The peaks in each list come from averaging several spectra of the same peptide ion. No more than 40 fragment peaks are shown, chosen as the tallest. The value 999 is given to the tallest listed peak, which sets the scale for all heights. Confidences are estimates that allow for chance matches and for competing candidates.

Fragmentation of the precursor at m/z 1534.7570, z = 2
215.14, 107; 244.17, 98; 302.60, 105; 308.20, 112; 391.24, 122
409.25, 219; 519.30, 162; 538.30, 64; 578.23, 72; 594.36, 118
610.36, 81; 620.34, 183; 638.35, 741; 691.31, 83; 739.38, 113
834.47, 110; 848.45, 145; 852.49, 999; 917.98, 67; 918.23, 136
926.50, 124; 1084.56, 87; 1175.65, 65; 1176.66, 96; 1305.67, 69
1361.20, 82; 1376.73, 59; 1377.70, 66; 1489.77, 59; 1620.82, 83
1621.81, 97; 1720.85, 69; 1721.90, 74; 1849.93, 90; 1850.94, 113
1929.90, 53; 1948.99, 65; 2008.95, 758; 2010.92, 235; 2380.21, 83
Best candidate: SFDPMLSETLVEVMNAEGPQLHTNAIPK (30%) / SFDPMISETLVEVMNAEGPQLHTNAIPK (30%)
Labelled peaks under the best match: 244.17 = y2+; 1621.81 = y15+ iso1; 1620.82 = y15+; 691.31 = b6+; 578.23 = b5+; 1175.65 = y11+; 1489.77 = y14+

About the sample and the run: The material is from Escherichia coli. Frag. method: HCD.